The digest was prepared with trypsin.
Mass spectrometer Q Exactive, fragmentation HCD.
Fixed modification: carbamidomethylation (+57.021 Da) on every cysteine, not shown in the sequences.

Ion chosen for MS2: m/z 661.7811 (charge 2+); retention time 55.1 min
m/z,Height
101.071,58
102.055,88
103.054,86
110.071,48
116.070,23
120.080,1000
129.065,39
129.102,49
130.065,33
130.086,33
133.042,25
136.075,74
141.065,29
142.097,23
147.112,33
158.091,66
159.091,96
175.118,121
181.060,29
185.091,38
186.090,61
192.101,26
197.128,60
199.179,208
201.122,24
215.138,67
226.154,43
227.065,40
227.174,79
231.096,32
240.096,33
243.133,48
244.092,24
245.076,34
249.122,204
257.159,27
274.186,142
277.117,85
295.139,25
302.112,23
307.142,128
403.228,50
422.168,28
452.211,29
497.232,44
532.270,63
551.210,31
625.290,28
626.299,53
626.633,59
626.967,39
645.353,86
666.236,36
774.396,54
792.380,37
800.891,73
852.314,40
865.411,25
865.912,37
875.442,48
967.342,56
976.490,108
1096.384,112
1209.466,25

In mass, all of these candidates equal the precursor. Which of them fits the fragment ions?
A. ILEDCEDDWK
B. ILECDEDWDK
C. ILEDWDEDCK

C - ILEDWDEDCK.

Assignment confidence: 0.99
Fragment matches:
147.112 → y1
307.142 → y2
422.168 → y3
551.210 → y4
666.236 → y5
852.314 → y6
967.342 → y7
1096.384 → y8
1209.466 → y9
227.174 → b2
129.102 → y1-H2O
130.086 → y1-NH3
199.179 → a2
102.055 → immonium E
133.042 → immonium C(cam)
159.091 → immonium W